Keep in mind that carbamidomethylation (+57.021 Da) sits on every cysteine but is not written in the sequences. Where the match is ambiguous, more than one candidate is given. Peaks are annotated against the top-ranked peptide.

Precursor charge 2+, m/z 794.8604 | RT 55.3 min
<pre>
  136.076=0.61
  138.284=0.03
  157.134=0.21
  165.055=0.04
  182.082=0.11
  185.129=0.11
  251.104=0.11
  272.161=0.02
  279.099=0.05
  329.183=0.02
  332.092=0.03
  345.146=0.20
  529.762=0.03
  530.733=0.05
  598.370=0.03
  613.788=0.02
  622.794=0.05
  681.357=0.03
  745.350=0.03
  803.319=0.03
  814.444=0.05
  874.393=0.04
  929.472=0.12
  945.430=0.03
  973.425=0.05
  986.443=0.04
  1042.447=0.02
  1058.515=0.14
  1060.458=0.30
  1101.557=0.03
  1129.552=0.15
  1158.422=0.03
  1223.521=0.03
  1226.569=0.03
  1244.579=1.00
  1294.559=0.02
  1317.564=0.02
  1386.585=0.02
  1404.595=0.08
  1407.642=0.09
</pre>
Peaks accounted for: 136.076 = imm. Y; 157.134 = a2; 182.082 = y1; 185.129 = b2; 251.104 = internal DY-CO; 272.161 = b3; 279.099 = internal DY; 329.183 = b4; 345.146 = y2; 529.762 = b10^2; 598.370 = b6; 613.788 = b12-H2O^2; 622.794 = b12^2; 814.444 = b8; 929.472 = b9; 1058.515 = b10; 1101.557 = a11; 1129.552 = b11; 1226.569 = b12-H2O; 1244.579 = b12; 1317.564 = y11; 1386.585 = y12-H2O; 1404.595 = y12; 1407.642 = b13
Peptide call: AISGLRSEDEADYY
Match probability: 0.99
PTMs: none
Formula: C68H101N17O27
Error: +0.6 ppm
Explained intensity: 81%
Bond coverage: 10 of 13
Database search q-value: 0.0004
Source protein: Immunoglobulin lambda variable 1-47 (IGLV1-47, P01700)
Location: 94-107
Organism: Homo sapiens
Observed mass: 1587.706 Da
Stretches of unproven order: A1-I2, L5-R6, S7-E8

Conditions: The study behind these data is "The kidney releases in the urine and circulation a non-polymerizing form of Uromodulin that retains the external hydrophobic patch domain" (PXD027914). Sample species: Homo sapiens. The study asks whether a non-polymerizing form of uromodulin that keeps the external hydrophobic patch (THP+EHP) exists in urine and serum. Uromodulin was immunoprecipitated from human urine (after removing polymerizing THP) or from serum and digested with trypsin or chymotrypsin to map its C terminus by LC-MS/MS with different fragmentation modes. Sample details: method: Orbitrap Fusion Lumos, chymotrypsin digest, EThcD. Digestion of the proteins employed chymotrypsin. Note that fragmentation was by HCD.